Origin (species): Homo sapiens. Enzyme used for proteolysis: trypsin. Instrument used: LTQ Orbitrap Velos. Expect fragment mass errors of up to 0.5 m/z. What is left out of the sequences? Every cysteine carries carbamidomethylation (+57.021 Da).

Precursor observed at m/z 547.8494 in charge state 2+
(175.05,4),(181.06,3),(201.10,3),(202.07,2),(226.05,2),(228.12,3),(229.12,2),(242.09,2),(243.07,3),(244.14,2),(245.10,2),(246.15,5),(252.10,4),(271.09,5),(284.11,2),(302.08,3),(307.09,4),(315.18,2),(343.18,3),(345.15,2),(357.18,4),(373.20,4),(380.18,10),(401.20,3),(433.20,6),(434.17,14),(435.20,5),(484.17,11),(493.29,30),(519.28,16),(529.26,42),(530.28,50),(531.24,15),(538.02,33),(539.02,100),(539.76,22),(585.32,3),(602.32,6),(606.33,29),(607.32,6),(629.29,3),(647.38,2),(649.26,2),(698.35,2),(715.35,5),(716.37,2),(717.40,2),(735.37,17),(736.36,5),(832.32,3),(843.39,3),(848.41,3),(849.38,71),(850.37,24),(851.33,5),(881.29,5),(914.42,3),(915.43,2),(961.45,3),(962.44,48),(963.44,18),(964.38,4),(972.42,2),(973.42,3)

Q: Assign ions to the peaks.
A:
  181.06 y_1
  228.12 b_2-H2O
  246.15 b_2
  252.10 y_2
  343.18 b_3-NH3
  380.18 y_3
  493.29 y_4
  539.02 prec-H2O++
  539.76 prec-NH3++
  585.32 b_5-NH3
  602.32 b_5
  606.33 y_5
  607.32 y_5 iso1
  698.35 b_6-NH3
  715.35 b_6
  716.37 b_6 iso1
  735.37 y_6
  736.36 y_6 iso1
  832.32 y_7-NH3
  843.39 b_7
  849.38 y_7
  850.37 y_7 iso1
  914.42 b_8
  915.43 b_8 iso1
  962.44 y_8
  963.44 y_8 iso1

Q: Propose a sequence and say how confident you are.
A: K(+4.03)LNEILQAR(+6.02) 0.99